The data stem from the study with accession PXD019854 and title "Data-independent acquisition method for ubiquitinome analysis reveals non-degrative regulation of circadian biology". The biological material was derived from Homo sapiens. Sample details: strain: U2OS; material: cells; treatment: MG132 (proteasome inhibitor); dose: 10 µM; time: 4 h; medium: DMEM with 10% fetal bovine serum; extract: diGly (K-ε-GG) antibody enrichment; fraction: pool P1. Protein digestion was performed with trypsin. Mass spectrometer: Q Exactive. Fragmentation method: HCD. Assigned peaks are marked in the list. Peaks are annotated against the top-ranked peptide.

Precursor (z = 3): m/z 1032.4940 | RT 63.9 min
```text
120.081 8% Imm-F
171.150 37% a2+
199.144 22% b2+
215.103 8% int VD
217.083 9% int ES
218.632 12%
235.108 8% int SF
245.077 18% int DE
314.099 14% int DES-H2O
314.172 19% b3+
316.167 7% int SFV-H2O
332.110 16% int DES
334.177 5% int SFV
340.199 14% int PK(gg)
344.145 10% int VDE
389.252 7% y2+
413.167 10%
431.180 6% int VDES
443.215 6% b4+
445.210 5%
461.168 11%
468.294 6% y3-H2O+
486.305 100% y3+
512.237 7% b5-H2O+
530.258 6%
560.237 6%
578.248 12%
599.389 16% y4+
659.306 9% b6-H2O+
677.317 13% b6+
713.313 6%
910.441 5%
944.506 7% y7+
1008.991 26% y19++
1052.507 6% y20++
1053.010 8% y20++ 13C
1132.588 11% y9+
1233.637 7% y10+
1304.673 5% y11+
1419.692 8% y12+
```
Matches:
#1 VVDESFVDTSPTGPSSADATTSSEELPK(gg)K - almost certain, 99%
Mods: a diglycine remnant of ubiquitin on K28 | Formula: C130H207N33O54 | Calculated mass: 3094.4466 Da | Intensity explained: 86% | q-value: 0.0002 | Protein match: DNA-directed RNA polymerase III subunit RPC8 (POLR3H, Q9Y535) | Precursor neutral mass: 3094.460 Da | Order not shown by the fragments: S5-F6, V7-T9, P11-A17, T21-S22, S23-E25, K28-K29